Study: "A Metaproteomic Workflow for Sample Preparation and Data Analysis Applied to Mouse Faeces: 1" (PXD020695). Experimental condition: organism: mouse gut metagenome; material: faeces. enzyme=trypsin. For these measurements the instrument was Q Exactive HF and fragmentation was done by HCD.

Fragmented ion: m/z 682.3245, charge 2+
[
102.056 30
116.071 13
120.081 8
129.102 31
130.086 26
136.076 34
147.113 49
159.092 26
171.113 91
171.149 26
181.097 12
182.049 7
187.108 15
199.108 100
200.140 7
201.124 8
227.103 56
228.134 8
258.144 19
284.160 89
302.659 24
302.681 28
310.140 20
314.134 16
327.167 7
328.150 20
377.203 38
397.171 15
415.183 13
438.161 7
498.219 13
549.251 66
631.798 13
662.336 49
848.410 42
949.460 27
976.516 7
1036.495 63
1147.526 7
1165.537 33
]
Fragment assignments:
147.113 → y1
377.203 → y3
549.251 → y5
662.336 → y6
848.410 → y7
949.460 → y8
1036.495 → y9
1165.537 → y10
631.798 → y11 2+
199.108 → b2
328.150 → b3
415.183 → b4
129.102 → y1-H2O
130.086 → y1-NH3
258.144 → y2-H2O
1147.526 → y10-H2O
181.097 → b2-H2O
310.140 → b3-H2O
397.171 → b4-H2O
498.219 → b5-H2O
171.113 → a2
227.103 → PE internal
314.134 → PES internal
102.056 → imm. E
159.092 → imm. W
Leading candidate: TPESTWLGDTEK [high]
Mass error: +3.0 ppm | Cleavages seen: 9 of 11 | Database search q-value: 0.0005 | Observed mass: 1362.634 Da